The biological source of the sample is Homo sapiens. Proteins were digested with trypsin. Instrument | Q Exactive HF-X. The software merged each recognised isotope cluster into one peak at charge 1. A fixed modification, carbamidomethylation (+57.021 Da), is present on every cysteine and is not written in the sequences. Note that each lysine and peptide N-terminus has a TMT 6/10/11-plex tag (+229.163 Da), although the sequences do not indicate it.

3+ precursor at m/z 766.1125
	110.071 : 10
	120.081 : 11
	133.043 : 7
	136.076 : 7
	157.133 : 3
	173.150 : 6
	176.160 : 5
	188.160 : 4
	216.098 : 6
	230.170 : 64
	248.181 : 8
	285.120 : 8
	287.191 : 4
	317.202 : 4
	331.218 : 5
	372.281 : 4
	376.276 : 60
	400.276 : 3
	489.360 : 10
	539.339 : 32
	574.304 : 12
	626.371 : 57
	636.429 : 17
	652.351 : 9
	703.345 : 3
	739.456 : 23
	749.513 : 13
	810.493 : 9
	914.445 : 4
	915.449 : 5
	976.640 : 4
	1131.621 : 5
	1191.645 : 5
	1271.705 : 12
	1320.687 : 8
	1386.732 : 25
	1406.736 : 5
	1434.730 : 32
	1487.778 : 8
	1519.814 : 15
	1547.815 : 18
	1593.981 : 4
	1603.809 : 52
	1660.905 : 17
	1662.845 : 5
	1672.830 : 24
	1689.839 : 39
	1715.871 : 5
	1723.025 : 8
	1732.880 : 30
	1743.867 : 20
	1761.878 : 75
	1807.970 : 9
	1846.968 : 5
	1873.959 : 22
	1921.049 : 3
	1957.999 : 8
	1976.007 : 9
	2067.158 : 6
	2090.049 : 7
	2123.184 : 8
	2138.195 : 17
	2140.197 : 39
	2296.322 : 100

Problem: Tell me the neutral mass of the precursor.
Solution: Computed: 2295.316 Da. Method: (m/z − 1.00728) × 3.

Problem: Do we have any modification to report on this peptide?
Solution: No modifications to list.

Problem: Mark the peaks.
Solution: 120.081: imm(F) | 230.170: tag ion | 331.218: b1 | 376.276: y1 | 489.360: y2 | 574.304: b3 | 636.429: y3 | 703.345: b4 | 749.513: y4 | 976.640: y6 | 1191.645: b6 | 1320.687: b7 | 1406.736: a8 | 1434.730: b8 | 1519.814: a9 | 1547.815: b9 | 1593.981: y9 | 1660.905: b10 | 1723.025: y10 | 1807.970: b11 | 1921.049: b12 | 2296.322: prec

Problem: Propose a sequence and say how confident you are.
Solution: TQDEMKENIIFLK [99%]

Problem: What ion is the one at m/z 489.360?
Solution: That's y2 at m/z 489.360, in other words the last 2 residues (LK), charge 1+.